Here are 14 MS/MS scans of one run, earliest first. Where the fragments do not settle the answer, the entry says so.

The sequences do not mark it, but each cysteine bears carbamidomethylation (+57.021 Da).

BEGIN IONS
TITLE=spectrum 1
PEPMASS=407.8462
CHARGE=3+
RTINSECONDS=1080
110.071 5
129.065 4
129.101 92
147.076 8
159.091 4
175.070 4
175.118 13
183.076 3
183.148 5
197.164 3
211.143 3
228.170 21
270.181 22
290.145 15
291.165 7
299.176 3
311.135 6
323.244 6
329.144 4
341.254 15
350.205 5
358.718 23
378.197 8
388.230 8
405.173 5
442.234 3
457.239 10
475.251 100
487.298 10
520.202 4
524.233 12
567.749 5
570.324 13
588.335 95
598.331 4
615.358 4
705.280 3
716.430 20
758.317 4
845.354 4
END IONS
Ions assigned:
- y2+, 290.15
- y1+, 175.12
- y8++, 524.23
- a2+, 147.08
- y3+, 405.17
- y9++, 567.75
- imm. W, 159.09
- y4+, 520.20
- b2+, 175.07
- y6+, 705.28
Best candidate: SSWRNADDDR (prob. 90%)
Mods: none
Matched intensity: 12%
Organism: Homo sapiens

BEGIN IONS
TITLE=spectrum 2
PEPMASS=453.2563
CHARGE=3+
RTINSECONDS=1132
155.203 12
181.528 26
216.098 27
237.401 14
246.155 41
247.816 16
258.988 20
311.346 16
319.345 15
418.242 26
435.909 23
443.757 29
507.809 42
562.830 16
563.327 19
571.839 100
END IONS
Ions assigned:
- y9++, 571.84
- y8++, 507.81
- y2+, 246.16
- y7++, 443.76
- b2+, 216.10
- y9-NH3++, 563.33
- y9-H2O++, 562.83
Best candidate: SQQKLRELEAR (prob. 90%)
Mods: none
Matched intensity: 62%
Organism: Homo sapiens

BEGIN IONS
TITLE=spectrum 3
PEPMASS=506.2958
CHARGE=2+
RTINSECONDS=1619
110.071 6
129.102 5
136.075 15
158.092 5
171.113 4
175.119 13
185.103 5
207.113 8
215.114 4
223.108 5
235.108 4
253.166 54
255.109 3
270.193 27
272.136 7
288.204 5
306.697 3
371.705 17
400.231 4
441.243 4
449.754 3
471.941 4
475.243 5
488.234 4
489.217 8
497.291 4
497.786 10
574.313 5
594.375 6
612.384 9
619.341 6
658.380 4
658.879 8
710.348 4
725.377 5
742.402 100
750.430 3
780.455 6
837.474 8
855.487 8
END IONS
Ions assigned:
- y7+, 742.40
- b2-NH3+, 253.17
- b2+, 270.19
- y7++, 371.71
- y1+, 175.12
- precursor-NH3++, 497.79
- b8+, 837.47
- b7+, 780.46
- b6+, 594.38
- y4+, 475.24
- y7-NH3+, 725.38
- y1-NH3+, 158.09
- y5+, 574.31
- y8-NH3++, 441.24
- int. AV, 171.11
- precursor-H2O++, 497.29
- y2-NH3+, 215.11
- y8++, 449.75
Best candidate: IRPAVGWGR (prob. 99%)
Mods: none
Matched intensity: 68%
Organism: Homo sapiens

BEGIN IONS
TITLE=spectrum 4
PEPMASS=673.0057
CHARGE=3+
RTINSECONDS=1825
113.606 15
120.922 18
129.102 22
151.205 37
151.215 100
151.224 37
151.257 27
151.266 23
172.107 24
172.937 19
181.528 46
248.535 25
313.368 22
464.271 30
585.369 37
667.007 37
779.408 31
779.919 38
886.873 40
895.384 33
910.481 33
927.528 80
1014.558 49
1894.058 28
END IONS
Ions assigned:
- y9+, 927.53
- y10+, 1014.56
- precursor-H2O+++, 667.01
- y5+, 585.37
- y9-NH3+, 910.48
- y15++, 779.41
- y9++, 464.27
- a2+, 172.11
Best candidate: QAEMGTQEKSPGTSPLLSR (prob. 60%)

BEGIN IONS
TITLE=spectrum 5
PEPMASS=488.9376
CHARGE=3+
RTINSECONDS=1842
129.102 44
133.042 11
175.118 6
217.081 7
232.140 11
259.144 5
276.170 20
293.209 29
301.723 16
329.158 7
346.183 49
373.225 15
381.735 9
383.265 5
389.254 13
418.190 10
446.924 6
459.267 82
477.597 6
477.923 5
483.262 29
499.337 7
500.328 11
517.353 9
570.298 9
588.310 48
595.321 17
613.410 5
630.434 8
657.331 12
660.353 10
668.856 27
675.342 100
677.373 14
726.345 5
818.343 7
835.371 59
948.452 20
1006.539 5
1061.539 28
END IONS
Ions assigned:
- y6+, 675.34
- y4+, 459.27
- y7+, 835.37
- y3+, 346.18
- y5+, 588.31
- precursor-NH3+++, 483.26
- y9+, 1061.54
- y11++, 668.86
- b2+, 276.17
- y8+, 948.45
- y10++, 595.32
- int. FKL, 389.25
- y6-H2O+, 657.33
- b4-NH3+, 500.33
- y2+, 232.14
- imm. C(cam), 133.04
- y7++, 418.19
- y5-H2O+, 570.30
- b4+, 517.35
- b5+, 630.43
- y7-NH3+, 818.34
- int. SE, 217.08
- b4-H2O+, 499.34
- y3-NH3+, 329.16
- y1+, 175.12
- b8+, 1006.54
- b2-NH3+, 259.14
- b5-NH3+, 613.41
Best candidate: KFKLICSELNGR (prob. 99%)
Mods: only the fixed ones
Matched intensity: 79%
Organism: Homo sapiens

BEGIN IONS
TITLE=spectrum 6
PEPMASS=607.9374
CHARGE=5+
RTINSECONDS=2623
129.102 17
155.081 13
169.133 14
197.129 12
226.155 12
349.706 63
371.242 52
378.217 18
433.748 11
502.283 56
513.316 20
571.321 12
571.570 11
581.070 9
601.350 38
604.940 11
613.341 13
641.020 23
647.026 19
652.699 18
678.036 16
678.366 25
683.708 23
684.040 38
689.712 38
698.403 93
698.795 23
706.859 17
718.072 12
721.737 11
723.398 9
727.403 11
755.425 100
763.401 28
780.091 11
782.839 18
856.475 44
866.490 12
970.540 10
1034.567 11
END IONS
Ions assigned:
- y7+, 755.43
- y6+, 698.40
- y6++, 349.71
- y4+, 502.28
- y3+, 371.24
- y8+, 856.48
- y5+, 601.35
- b20+++, 689.71
- b15++, 763.40
- b19+++, 647.03
- y7++, 378.22
- b14++, 706.86
- int. PV-CO, 169.13
- b18+++, 613.34
- int. GP, 155.08
- b2+, 226.16
- int. PV, 197.13
- b23+++, 780.09
- b21+++, 727.40
Best candidate: KPSAPKKGDSSAEELKLATQLTGPVMPVR (prob. 90%)
Mods: none
Matched intensity: 66%
Organism: Homo sapiens

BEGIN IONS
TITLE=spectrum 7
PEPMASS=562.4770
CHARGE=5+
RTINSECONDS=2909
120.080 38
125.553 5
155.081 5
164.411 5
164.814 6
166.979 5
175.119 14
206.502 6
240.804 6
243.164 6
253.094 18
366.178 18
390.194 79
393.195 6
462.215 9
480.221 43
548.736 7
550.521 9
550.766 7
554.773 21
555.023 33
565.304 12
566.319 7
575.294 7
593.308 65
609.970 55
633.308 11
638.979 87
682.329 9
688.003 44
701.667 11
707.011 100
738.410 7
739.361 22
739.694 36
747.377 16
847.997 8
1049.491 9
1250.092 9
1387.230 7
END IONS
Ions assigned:
- y19+++, 707.01
- y6++, 390.19
- b5+, 593.31
- y16+++, 609.97
- y18+++, 688.00
- b4+, 480.22
- imm. F, 120.08
- y20+++ isotope, 739.69
- y20+++, 739.36
- b3+, 366.18
- b2+, 253.09
- b7+, 747.38
- y1+, 175.12
- y5-NH3+, 633.31
- b4-H2O+, 462.22
- b5-H2O+, 575.29
- int. PG, 155.08
Best candidate: DHINLPGFSGQNPLRGPNDERFGDR (prob. 90%)
Mods: none
Matched intensity: 67%
Organism: Homo sapiens

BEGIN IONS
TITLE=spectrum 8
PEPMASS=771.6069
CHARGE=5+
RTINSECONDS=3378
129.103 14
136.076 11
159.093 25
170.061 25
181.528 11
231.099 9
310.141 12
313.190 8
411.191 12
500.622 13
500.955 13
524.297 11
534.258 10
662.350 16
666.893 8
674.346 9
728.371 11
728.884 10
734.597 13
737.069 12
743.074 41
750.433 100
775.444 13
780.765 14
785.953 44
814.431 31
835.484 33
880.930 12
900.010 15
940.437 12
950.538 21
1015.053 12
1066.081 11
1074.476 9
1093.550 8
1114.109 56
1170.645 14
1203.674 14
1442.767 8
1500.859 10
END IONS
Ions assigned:
- y13++, 750.43
- y20++, 1114.11
- y14++, 785.95
- y20+++, 743.07
- y15++, 835.48
- b15++, 814.43
- imm. W, 159.09
- y17++, 950.54
- y5+, 662.35
- y16++, 900.01
- y10+, 1203.67
- y21+++, 780.77
- y21++, 1170.65
- y13+++ isotope, 500.96
- y13+++, 500.62
- y6+, 775.44
- y18++, 1015.05
- y14+++, 524.30
- y4+, 534.26
- b10+, 1074.48
- int. TE, 231.10
- int. NVV, 313.19
Best candidate: WPTETDVSSAKNVVLPTETEVAPAKDVTLLKETER (prob. 90%)
Mods: none
Matched intensity: 71%
Organism: Homo sapiens

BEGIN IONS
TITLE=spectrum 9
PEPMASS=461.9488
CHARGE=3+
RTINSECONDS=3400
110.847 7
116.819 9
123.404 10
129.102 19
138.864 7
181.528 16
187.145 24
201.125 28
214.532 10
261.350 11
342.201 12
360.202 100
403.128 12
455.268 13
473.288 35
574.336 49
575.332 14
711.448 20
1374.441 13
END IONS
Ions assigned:
- y3+, 360.20
- y5+, 574.34
- y4+, 473.29
- a2+, 201.13
- b7+, 711.45
Best candidate: DLIKLAGVTLGQR (prob. 90%)
Mods: none
Matched intensity: 57%
Organism: Homo sapiens

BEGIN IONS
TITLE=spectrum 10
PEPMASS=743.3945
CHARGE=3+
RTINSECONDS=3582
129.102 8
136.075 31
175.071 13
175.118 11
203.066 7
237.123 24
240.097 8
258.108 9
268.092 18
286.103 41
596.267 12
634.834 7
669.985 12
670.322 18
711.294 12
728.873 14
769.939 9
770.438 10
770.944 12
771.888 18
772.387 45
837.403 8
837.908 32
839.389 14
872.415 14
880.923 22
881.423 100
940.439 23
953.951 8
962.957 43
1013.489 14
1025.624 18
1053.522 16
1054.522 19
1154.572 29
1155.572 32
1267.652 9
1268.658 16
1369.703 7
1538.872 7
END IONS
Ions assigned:
- y9+, 1025.62
- y14++ 2nd isotope, 770.94
- y1+, 175.12
- y14++ isotope, 770.44
- y14++, 769.94
- y14+, 1538.87
Best candidate: FSTPDAAPVSTEPAWLALAKR (prob. 60%)

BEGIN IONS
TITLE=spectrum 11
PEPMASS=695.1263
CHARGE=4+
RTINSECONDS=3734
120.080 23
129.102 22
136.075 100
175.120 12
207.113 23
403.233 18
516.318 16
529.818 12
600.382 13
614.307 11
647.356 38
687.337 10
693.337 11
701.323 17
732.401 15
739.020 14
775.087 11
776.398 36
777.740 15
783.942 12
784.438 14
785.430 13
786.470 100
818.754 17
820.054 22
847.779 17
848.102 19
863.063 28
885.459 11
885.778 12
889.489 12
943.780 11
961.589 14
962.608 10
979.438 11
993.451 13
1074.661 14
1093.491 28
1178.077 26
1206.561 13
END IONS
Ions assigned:
- imm. Y, 136.08
- y14++, 786.47
- b9+, 1093.49
- b2-H2O++, 120.08
- y9+, 1074.66
- y8+, 961.59
- y5+, 600.38
- b10+, 1206.56
- y1+, 175.12
- b8+, 979.44
- b6+, 687.34
Best candidate: KQAEETYENIPGQSKITFLLQAIR (prob. 90%)
Mods: none
Matched intensity: 41%
Organism: Homo sapiens

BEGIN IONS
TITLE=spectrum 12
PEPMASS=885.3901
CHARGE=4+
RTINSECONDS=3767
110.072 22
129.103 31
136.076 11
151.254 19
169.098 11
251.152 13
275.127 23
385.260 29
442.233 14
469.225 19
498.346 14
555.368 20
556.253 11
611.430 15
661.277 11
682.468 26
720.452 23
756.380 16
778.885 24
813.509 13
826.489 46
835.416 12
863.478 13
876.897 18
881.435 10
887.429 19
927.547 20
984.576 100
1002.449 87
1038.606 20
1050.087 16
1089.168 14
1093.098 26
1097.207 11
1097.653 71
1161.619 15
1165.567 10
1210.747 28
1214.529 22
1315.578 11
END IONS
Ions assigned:
- b2+, 275.13
- imm. H, 110.07
- imm. Y, 136.08
- b6+, 661.28
Best candidate: HHGTPMLLDGVKCVGAELEYDSEHSDWHGFD (prob. 60%)

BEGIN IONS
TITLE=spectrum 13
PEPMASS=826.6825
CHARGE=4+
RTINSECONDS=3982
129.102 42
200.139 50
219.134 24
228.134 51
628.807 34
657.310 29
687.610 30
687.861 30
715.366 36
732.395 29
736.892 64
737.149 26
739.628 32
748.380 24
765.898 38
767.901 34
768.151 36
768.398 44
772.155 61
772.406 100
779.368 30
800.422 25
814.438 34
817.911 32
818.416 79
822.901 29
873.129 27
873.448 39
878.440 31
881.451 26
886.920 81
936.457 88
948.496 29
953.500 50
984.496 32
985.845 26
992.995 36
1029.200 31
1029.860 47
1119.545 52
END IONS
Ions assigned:
- b17++, 936.46
- b16++, 886.92
- y7-NH3+, 818.42
- b10+, 1119.55
- b25+++, 953.50
- b18++, 993.00
- b11++, 628.81
- b18-NH3++, 984.50
- b27+++, 1029.20
- b14++, 779.37
- b15++, 822.90
- b12++, 657.31
- y2+, 219.13
Best candidate: DSCKTTIEAIHGLMSQVIKDKLFNQINIS (prob. 90%)
Mods: only the fixed ones
Matched intensity: 36%
Organism: Homo sapiens

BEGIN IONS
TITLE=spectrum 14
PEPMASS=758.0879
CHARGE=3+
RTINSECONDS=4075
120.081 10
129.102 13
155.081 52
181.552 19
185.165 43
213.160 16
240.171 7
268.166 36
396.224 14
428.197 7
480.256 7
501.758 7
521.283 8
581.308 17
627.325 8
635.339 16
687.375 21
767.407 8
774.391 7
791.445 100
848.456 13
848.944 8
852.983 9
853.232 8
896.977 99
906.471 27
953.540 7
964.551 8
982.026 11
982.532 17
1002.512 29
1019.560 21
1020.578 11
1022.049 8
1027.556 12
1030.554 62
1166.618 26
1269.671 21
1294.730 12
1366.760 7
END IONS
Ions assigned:
- y7+, 791.45
- y16++, 896.98
- y19++, 1030.55
- int. PG, 155.08
- a2+, 185.17
- int. PGL, 268.17
- y9-NH3+, 1002.51
- y8+, 906.47
- y10+, 1166.62
- y19+++, 687.38
- y9+, 1019.56
- y18++ isotope, 982.53
- y5+, 581.31
- b2+, 213.16
- y7++, 396.22
- y15++, 848.46
- y11+, 1294.73
- y18++, 982.03
- imm. F, 120.08
- y19-NH3++, 1022.05
- int. PSGWAK, 627.33
- y13-H2O++, 767.41
- y4+, 480.26
- y9-NH3++, 501.76
- int. PSGW, 428.20
Best candidate: IVPGLPSGWAKFLDPITGTFR (prob. 99%)
Mods: none
Matched intensity: 81%
Organism: Homo sapiens

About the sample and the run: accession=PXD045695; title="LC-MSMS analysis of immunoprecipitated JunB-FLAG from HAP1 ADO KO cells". The sample was sourced from Homo sapiens. Flag-Trap immunoprecipitation of JUNB-FLAG, on-bead reduction (DTT), alkylation (chloroacetamide), overnight Arg-C digestion, C18 desalting; nanoLC (Ultimate 3000, EASY-spray) coupled to Orbitrap Eclipse, label-free DDA. Experimental condition: strain: HAP1; material: cells; genotype: ADO knockout, transfected with JUNB-FLAG plasmid; health: chronic myelogenous leukemia derived cell line; treatment: non-targeting control siRNA; dose: 25 nM siRNA; medium: IMDM; extract: JUNB-FLAG immunoprecipitation (Flag-Trap), Arg-C digest. The instrument in this experiment was Orbitrap Eclipse; ions were fragmented by HCD.